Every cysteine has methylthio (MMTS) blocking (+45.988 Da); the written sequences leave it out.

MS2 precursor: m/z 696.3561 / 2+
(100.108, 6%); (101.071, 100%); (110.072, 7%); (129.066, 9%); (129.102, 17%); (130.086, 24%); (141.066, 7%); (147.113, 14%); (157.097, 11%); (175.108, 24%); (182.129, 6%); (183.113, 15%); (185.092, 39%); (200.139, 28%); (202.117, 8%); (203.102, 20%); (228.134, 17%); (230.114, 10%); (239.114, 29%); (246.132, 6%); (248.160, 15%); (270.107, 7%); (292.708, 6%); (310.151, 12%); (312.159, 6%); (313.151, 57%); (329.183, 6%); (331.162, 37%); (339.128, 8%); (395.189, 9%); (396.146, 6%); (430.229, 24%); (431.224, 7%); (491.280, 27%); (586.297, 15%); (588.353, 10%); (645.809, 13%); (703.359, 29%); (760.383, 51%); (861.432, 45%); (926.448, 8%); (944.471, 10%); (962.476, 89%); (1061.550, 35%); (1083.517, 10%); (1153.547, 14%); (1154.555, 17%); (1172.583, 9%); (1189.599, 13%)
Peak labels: 147.11 is y1 | 248.16 is y2 | 491.28 is y5 | 703.36 is y7 | 760.38 is y8 | 861.43 is y9 | 431.22 is y9^2+ | 962.48 is y10 | 1061.55 is y11 | 1189.60 is y12 | 203.10 is b2 | 331.16 is b3 | 430.23 is b4 | 129.10 is y1-18 | 130.09 is y1-17 | 944.47 is y10-18 | 1172.58 is y12-17 | 586.30 is y12-18^2+ | 185.09 is b2-18 | 313.15 is b3-18 | 175.11 is a2 | 200.14 is int. QV-28 | 202.12 is int. TQ-28 | 228.13 is int. QV | 230.11 is int. TQ | 270.11 is int. GPD | 329.18 is int. TQV | 101.07 is imm Q
Best match: TTQVTTGPDGSVTK - firm, 99%
Matched intensity: 78% | Backbone bonds with an ion: 9 of 13 | From protein: Uncharacterized protein LOC103506617 (LOC103506617, A0A1S3CWK8) | Taxon: Diaphorina citri | Neutral mass: 1390.698 Da

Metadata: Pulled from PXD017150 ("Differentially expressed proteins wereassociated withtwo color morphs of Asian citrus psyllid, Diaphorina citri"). Sample organism: Diaphorina citri. Peptides were produced with trypsin as the protease. The spectra were recorded on Q Exactive.